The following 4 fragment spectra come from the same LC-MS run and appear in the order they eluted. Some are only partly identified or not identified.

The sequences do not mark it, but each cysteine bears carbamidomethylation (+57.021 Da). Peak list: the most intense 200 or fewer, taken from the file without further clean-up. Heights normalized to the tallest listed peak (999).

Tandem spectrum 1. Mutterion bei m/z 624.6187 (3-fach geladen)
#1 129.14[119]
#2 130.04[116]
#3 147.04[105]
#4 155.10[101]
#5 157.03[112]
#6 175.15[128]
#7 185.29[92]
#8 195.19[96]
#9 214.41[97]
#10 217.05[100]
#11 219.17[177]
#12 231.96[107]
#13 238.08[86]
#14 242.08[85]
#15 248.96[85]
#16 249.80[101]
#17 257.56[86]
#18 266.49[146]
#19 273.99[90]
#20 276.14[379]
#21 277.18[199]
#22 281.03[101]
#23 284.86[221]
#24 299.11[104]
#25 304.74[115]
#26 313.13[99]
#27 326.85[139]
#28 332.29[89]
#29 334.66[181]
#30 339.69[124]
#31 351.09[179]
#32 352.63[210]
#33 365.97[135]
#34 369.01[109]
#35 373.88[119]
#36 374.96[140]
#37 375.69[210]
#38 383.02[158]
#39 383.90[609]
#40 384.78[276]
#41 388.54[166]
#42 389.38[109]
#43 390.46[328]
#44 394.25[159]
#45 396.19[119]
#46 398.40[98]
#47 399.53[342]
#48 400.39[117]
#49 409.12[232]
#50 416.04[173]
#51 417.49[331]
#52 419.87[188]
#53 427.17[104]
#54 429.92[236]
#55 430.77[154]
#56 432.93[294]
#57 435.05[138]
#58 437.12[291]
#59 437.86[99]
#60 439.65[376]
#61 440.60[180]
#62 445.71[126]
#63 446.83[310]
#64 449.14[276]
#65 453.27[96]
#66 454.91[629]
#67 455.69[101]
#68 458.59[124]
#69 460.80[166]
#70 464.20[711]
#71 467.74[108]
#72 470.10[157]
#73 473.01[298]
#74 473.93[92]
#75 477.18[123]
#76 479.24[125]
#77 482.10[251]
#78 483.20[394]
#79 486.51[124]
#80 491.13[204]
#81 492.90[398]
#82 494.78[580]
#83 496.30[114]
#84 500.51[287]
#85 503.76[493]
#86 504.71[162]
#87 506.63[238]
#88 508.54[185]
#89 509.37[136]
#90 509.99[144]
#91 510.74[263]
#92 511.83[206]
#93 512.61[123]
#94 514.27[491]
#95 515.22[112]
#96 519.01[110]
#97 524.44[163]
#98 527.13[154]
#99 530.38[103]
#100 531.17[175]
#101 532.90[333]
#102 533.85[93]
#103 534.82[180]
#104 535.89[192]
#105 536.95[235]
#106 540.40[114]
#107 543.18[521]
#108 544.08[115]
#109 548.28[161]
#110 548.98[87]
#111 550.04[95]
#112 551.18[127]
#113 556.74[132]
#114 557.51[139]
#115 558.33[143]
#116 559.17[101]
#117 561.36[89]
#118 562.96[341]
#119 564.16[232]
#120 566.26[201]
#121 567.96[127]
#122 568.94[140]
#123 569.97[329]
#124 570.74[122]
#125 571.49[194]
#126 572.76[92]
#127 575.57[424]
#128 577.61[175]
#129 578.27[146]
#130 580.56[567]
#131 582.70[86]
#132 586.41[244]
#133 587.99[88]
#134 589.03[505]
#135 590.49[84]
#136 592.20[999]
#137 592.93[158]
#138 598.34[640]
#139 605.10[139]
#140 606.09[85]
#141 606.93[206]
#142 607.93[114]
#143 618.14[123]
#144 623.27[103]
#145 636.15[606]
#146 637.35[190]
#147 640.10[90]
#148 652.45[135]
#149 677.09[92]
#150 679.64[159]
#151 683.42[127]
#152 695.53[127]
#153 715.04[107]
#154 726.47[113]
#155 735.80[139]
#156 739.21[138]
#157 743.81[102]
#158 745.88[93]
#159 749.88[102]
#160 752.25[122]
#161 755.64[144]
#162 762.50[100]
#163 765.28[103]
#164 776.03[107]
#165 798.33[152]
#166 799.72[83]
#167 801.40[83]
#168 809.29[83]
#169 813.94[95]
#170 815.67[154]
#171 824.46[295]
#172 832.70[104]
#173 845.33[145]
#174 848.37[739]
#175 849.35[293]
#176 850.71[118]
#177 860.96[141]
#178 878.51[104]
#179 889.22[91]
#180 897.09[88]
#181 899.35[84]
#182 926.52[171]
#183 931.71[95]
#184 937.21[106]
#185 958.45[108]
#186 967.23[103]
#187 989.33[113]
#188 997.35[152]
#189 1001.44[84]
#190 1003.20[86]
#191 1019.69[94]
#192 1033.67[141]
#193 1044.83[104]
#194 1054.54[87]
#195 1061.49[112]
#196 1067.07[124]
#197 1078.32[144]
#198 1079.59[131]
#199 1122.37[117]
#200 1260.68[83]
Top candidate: RRNSTVT[+79.9663]EPDSSGETR
Reliability: leaning, 65%
Also possible: RRNST[+79.9663]VTEPDSSGETR - doubtful, 15%; RRNS[+79.9663]TVTEPDSSGETR - doubtful, 10%
The doubt is over which residue is modified.
Protein: Non-structural maintenance of chromosome element 4 (NSE4, P43124)
Annotated peaks (best match): 592.20 [p-H3PO4+++], 848.37 [y8+], 464.20 [b8-H3PO4++], 636.15 [y6+], 503.76 [b8-H2O++], 514.27 [b4+], 276.14 [y2+], 532.90 [b14+++], 569.97 [b10-H3PO4++], 175.15 [y1+], 515.22 [b4+ isotope], 427.17 [b3+], 313.13 [b2+], 561.36 [b9++]

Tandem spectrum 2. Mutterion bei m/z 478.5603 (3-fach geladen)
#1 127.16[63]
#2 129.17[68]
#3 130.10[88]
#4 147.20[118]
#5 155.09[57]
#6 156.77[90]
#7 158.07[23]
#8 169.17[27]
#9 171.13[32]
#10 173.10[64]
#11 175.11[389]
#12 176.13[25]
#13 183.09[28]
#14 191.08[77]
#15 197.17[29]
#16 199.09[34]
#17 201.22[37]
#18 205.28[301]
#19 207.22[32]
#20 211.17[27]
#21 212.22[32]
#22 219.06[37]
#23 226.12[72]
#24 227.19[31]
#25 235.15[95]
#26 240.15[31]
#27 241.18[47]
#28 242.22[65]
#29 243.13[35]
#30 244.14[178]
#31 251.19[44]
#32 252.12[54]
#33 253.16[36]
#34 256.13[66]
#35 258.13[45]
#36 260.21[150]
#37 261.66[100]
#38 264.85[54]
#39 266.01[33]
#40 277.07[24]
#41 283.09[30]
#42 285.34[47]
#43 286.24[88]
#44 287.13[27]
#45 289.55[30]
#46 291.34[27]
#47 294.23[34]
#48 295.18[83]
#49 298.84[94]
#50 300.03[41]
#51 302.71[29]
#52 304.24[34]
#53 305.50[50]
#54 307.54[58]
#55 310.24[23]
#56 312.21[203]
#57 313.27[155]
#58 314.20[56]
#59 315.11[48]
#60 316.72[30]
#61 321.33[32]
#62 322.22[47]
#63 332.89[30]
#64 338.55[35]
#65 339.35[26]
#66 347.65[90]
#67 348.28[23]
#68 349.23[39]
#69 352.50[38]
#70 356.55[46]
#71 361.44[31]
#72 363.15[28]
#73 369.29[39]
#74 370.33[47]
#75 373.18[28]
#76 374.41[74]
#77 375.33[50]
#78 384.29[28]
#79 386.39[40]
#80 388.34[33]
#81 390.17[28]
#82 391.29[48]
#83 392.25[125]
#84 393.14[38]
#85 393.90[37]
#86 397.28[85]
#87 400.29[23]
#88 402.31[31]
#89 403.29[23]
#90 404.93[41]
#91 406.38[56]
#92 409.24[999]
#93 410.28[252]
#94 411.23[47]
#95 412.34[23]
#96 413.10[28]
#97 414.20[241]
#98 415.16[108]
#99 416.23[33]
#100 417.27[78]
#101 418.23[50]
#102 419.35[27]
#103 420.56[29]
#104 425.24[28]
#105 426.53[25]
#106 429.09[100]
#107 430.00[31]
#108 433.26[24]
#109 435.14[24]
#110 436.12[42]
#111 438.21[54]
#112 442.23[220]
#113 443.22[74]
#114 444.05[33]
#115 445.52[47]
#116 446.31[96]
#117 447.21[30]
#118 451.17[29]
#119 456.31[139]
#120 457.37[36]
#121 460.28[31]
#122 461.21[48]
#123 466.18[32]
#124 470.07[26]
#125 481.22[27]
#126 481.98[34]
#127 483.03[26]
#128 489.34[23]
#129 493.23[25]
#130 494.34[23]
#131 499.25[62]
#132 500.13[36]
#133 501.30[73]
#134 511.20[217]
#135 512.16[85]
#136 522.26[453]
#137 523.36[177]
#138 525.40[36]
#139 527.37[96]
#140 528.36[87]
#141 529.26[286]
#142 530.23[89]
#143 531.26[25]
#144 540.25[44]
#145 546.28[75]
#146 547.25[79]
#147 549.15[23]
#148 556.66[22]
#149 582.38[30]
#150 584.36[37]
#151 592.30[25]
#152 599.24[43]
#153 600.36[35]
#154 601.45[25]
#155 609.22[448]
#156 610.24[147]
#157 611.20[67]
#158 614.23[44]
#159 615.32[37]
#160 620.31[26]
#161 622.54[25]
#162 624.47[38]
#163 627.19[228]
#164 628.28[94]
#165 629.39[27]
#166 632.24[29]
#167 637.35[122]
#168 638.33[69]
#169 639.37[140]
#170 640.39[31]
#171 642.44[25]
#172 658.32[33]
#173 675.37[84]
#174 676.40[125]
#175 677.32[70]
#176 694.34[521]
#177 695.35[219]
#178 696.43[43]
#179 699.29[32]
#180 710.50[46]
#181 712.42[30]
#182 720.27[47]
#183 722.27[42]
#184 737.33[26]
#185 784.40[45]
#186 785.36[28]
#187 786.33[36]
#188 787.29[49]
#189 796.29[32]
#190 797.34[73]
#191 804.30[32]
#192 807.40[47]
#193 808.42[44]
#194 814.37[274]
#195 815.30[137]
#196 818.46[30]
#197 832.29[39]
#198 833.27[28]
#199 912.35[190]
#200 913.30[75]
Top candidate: RSS[+79.9663]ESIGDLPHR
Reliability: fairly confident, 85%
Also possible: RS[+79.9663]SESIGDLPHR - doubtful, 15%
The doubt is over which residue is modified.
Formula: C55H93N20O23P; Calculated monoisotopic mass: 1432.6460 Da; Cleavages seen: 9 of 11; Protein: Protein STU2 (STU2, P46675)
Annotated peaks (best match): 409.24 [y3+], 694.34 [y6+], 522.26 [y4+], 609.22 [b5-H2O+], 175.11 [y1+], 205.28 [y3++], 529.26 [b5-H3PO4+], 814.37 [b8-H3PO4+], 410.28 [y3+ isotope], 627.19 [b5+], 442.23 [b4-H3PO4+], 695.35 [y6+ isotope], 312.21 [y2+], 912.35 [b8+], 244.14 [b2+], 523.36 [y4+ isotope], 610.24 [b5-H2O+ isotope], 639.37 [y11++], 815.30 [b8-H3PO4+ isotope], 392.25 [y3-NH3+], 676.40 [y6-H2O+], 637.35 [y5+], 261.66 [y4++ or b4-H2O++], 628.28 [b5+ isotope], 156.77 [y2++], 347.65 [y6++], 530.23 [b5-H3PO4+ isotope], 295.18 [y2-NH3+], 913.30 [b8+ isotope], 443.22 [b4-H3PO4+ isotope], 797.34 [b7+], 677.32 [y6-H2O+ isotope], 807.40 [y7+]

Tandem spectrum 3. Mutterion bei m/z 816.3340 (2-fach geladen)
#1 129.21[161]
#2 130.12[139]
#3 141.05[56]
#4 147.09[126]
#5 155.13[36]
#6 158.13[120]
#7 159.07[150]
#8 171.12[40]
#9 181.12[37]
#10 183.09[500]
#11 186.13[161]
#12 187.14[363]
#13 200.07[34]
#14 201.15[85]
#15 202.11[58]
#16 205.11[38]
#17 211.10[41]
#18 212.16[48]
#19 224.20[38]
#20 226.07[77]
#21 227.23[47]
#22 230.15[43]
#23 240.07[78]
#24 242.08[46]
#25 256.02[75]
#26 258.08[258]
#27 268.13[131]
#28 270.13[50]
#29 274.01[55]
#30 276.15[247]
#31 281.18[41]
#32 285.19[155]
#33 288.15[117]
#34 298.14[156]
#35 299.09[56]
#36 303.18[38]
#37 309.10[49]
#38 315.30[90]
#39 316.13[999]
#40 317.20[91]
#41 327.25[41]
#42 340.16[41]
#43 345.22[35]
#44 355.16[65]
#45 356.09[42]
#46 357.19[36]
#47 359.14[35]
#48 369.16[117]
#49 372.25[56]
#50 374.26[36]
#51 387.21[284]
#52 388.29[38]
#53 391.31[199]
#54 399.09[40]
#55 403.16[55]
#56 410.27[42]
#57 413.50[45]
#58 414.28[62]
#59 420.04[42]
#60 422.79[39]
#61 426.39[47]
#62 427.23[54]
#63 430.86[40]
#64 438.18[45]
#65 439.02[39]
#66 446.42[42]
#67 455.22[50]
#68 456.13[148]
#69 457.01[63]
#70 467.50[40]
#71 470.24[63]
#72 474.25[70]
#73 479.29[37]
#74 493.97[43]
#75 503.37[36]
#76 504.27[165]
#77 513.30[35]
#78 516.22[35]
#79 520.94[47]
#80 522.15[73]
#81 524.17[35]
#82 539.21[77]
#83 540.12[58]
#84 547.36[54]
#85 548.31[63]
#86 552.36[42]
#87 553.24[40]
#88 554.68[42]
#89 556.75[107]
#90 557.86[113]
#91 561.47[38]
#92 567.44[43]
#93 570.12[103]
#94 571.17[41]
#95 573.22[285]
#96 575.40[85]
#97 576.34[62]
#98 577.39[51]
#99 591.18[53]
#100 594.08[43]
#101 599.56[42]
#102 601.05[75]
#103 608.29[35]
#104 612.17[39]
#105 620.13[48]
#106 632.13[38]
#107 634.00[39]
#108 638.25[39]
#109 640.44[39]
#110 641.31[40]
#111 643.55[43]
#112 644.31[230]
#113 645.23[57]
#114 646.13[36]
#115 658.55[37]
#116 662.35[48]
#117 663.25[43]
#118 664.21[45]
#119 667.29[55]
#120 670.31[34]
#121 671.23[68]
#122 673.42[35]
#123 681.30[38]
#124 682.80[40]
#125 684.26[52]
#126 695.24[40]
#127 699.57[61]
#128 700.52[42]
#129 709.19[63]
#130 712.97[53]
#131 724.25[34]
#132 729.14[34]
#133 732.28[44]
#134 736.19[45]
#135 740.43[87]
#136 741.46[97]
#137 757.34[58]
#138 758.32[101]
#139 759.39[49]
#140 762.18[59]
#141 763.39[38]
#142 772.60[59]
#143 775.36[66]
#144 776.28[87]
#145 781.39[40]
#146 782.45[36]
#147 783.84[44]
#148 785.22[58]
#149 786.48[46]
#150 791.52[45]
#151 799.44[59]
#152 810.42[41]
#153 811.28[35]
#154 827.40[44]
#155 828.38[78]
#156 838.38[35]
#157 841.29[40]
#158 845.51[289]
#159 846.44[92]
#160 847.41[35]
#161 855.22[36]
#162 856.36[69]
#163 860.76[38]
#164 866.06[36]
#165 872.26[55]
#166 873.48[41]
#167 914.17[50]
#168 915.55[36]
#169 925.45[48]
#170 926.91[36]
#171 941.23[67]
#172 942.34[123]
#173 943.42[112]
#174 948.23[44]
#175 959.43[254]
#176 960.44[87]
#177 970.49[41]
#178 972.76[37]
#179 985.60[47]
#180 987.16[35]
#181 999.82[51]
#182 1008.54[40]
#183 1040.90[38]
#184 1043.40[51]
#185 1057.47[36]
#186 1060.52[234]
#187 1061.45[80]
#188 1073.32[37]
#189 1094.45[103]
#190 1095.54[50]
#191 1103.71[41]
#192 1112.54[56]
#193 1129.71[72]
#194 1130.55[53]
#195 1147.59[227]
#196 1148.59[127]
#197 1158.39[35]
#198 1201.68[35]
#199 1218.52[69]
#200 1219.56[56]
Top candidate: [+42.0106]-SADASTNSNAS[+79.9663]LDEK
Reliability: leaning, 70%
Also possible: [+42.0106]-SADASTNS[+79.9663]NASLDEK - doubtful, 25%
The doubt is over which residue is modified.
Protein: Allantoate permease (DAL5, P15365)
Annotated peaks (best match): 316.13 [b3+], 183.09 [b2-H2O+], 845.51 [y8-H3PO4+], 573.22 [y5-H3PO4+], 387.21 [b4+], 258.08 [y2-H2O+], 959.43 [y9-H3PO4+], 276.15 [y2+], 1060.52 [y10-H3PO4+], 644.31 [y6-H3PO4+], 1147.59 [y11-H3PO4+], 391.31 [y3+], 504.27 [y4+], 129.21 [y1-H2O+], 298.14 [b3-H2O+], 456.13 [b5-H2O+], 1148.59 [y11-H3PO4+ isotope], 147.09 [y1+], 288.15 [a3+], 369.16 [b4-H2O+], 943.42 [y8+ or b10-H2O+], 758.32 [b8-H2O+ or y7-H3PO4+], 846.44 [y8-H3PO4+ isotope], 776.28 [b8+], 960.44 [y9-H3PO4+ isotope], 201.15 [b2+], 1061.45 [y10-H3PO4+ isotope], 474.25 [b5+], 856.36 [y7+], 457.01 [b5-H2O+ isotope], 645.23 [y6-H3PO4+ isotope], 388.29 [b4+ isotope], 1057.47 [y9+], 359.14 [a4+], 838.38 [y7-H2O+]

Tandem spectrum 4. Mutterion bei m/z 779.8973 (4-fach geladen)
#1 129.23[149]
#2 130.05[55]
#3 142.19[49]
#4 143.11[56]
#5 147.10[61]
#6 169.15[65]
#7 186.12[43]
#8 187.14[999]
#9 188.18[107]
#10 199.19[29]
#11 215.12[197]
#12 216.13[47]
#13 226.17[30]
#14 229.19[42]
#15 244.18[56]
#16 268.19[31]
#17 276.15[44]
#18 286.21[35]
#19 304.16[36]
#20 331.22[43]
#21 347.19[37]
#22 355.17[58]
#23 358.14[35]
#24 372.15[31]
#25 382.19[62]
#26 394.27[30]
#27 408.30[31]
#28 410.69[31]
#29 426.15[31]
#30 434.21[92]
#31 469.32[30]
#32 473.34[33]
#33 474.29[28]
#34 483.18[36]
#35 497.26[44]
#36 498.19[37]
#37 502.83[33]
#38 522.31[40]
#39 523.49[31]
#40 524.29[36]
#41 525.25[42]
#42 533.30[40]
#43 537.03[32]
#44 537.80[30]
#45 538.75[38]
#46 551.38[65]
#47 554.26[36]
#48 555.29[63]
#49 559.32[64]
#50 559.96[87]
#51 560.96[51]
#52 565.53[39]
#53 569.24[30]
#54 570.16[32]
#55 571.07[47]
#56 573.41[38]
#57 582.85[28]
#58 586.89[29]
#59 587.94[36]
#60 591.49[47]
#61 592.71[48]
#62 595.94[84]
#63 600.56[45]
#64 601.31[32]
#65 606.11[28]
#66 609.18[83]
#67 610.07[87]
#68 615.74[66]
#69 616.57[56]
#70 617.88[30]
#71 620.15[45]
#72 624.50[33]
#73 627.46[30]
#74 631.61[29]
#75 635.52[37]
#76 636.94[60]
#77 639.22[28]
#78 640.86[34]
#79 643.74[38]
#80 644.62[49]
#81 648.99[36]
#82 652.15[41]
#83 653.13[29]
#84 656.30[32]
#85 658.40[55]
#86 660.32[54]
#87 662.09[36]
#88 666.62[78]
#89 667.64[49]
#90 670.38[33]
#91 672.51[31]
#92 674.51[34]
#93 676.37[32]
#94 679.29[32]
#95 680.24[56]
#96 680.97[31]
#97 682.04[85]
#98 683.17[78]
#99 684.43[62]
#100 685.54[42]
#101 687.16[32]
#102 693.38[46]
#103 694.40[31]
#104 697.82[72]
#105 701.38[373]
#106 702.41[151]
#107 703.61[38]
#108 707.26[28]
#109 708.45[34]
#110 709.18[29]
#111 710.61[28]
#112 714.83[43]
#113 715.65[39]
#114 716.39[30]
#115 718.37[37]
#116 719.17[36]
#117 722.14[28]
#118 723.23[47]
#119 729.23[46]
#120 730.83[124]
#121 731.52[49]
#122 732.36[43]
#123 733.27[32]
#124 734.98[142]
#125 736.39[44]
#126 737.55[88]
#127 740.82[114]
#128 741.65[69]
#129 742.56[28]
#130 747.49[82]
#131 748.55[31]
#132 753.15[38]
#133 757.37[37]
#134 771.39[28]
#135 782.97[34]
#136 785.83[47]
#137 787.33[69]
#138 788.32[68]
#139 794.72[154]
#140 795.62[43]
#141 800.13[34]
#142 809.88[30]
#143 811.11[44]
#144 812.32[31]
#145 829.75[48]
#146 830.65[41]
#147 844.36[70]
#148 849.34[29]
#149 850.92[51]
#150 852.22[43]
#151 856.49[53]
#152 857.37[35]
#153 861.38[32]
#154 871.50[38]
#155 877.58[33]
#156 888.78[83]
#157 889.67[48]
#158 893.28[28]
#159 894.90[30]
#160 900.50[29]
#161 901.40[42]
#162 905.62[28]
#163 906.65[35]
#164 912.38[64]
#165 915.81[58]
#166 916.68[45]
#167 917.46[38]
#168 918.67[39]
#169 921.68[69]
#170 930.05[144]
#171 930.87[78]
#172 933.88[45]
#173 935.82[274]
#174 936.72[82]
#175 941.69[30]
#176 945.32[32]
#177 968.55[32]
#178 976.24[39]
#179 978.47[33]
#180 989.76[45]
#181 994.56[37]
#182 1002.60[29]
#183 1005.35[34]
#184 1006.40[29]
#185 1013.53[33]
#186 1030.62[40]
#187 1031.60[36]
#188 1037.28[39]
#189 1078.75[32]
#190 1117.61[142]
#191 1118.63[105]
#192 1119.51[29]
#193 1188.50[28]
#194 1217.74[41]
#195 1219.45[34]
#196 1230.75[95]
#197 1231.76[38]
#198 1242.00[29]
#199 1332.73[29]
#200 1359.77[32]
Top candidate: TIAS[+79.9663]PQRPLSGQNVNNELSNSKPAVSAEK
Reliability: fairly confident, 90%
Also possible: TIASPQRPLS[+79.9663]GQNVNNELSNSKPAVSAEK - doubtful, 10%
The doubt is over which residue is modified.
Formula: C127H215N40O49P; Calculated monoisotopic mass: 3115.5299 Da; Cleavages seen: 15 of 28; Protein: HMG2-induced ER-remodeling protein 1 (HER1, Q12276)
Annotated peaks (best match): 187.14 [a2+], 701.38 [y7+], 935.82 [y27-H3PO4+++ or b17-NH3++], 215.12 [b2+], 794.72 [y15++], 702.41 [y7+ isotope], 1117.61 [y11+], 1118.63 [y11+ isotope], 1230.75 [y12+], 434.21 [y4+], 737.55 [y14++], 610.07 [b12-H3PO4++], 888.78 [y25+++], 147.10 [y1+], 355.17 [b4-H3PO4+], 736.39 [b7-H3PO4+], 276.15 [y2+], 533.30 [y5+], 1030.62 [y10+], 1231.76 [y12+ isotope], 347.19 [y3+], 286.21 [b3+], 1359.77 [y13+]

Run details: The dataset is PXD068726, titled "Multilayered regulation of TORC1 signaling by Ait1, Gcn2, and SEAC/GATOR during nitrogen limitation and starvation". The sample originates from Saccharomyces cerevisiae. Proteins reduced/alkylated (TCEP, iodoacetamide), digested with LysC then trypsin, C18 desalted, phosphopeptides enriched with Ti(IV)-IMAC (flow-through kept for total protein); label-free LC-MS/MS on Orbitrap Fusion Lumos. The digestion used trypsin. Note that the instrument was Orbitrap Fusion Lumos. MS2 resolution: low (0.5 m/z tolerance).